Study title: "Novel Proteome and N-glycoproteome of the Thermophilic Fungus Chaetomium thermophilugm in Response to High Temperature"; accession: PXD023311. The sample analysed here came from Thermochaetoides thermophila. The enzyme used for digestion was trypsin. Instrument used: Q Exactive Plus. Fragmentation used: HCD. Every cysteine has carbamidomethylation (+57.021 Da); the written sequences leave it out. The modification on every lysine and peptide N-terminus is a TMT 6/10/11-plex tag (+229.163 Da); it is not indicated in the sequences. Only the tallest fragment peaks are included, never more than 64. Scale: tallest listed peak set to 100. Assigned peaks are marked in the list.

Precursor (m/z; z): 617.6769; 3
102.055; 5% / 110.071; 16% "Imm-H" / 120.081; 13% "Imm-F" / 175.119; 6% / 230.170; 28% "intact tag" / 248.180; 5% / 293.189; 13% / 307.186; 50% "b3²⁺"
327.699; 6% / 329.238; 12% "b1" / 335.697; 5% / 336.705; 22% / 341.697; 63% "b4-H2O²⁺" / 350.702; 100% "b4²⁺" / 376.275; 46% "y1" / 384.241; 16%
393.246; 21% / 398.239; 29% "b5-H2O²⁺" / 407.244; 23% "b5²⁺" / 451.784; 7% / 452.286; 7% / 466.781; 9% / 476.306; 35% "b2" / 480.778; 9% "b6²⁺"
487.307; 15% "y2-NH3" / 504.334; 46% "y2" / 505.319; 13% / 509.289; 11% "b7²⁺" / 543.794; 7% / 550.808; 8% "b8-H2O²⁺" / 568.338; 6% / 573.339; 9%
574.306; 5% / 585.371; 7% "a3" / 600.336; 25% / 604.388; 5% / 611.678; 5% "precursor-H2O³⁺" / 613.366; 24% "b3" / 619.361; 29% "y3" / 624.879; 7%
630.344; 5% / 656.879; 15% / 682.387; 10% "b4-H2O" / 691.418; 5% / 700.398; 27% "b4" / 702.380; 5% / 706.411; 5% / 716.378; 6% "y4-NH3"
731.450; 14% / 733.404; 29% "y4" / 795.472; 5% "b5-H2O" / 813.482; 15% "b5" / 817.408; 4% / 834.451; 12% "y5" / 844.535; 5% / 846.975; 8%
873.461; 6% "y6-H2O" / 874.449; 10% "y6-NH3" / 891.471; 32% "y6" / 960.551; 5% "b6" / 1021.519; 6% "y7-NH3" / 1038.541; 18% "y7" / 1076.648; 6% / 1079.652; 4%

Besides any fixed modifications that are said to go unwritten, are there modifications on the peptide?
Negative.

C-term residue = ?
The residue is lysine (K).

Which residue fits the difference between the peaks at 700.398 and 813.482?
The residue mass of leucine or isoleucine (L/I) is 113.084, which matches the gap of 113.084.

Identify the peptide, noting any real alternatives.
{"VFHSLFGTNDQK": "high"}
Likely interfering peptide: VTSTLLETSSVEK, charge 3, m/z 618.03; its peaks: y2 505.319, y3 604.388, y4 691.418, b5 731.450, b6 844.535